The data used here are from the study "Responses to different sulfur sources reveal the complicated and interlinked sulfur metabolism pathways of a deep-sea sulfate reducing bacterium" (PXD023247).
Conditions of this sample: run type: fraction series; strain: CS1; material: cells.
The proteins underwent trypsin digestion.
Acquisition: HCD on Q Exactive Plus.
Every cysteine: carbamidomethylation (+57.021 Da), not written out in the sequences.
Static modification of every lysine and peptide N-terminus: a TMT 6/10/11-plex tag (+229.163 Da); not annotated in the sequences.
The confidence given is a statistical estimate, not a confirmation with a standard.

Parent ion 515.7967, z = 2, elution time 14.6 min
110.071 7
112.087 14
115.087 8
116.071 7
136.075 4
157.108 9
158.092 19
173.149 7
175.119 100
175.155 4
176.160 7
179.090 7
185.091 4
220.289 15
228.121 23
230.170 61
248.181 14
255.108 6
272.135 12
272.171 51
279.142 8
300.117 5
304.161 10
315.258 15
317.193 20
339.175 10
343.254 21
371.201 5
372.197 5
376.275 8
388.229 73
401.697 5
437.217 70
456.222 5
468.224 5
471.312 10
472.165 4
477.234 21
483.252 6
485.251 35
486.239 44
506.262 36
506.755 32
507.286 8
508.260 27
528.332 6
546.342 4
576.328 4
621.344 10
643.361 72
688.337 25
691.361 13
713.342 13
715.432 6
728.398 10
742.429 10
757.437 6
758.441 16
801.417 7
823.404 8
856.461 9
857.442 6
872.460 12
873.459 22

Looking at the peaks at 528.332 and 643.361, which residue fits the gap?
Peak-to-peak difference 115.029; matches aspartate (D), residue mass 115.027.

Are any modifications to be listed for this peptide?
Nope.

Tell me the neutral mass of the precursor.
Using (m/z − 1.00728) × 2, the mass is 1029.579 Da.

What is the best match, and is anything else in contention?
IGAGDVNR
How sure: 0.98

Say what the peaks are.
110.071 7 ?
112.087 14 immonium R-NH3
115.087 8 ?
116.071 7 ?
136.075 4 ?
157.108 9 y_1-H2O
158.092 19 y_1-NH3
173.149 7 ?
175.119 100 y_1
175.155 4 ?
176.160 7 ?
179.090 7 ?
185.091 4 ?
220.289 15 ?
228.121 23 ?
230.170 61 tag ion
248.181 14 ?
255.108 6 ?
272.135 12 y_2-NH3
272.171 51 ?
279.142 8 ?
300.117 5 ?
304.161 10 ?
315.258 15 a_1
317.193 20 ?
339.175 10 ?
343.254 21 b_1
371.201 5 y_3-NH3
372.197 5 ?
376.275 8 ?
388.229 73 y_3
401.697 5 ?
437.217 70 ?
456.222 5 ?
468.224 5 ?
471.312 10 b_3
472.165 4 ?
477.234 21 ?
483.252 6 ?
485.251 35 y_4-H2O
486.239 44 ?
506.262 36 ?
506.755 32 ?
507.286 8 p-NH3^2
508.260 27 ?
528.332 6 b_4
546.342 4 ?
576.328 4 ?
621.344 10 ?
643.361 72 b_5
688.337 25 y_7
691.361 13 ?
713.342 13 ?
715.432 6 ?
728.398 10 ?
742.429 10 b_6
757.437 6 ?
758.441 16 ?
801.417 7 ?
823.404 8 ?
856.461 9 ?
857.442 6 ?
872.460 12 ?
873.459 22 ?

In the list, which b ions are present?
b1, b3, b4, b5 and b6.

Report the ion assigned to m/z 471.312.
m/z 471.312 is labelled b_3, which refers to the first 3 residues (IGA), charge 1+.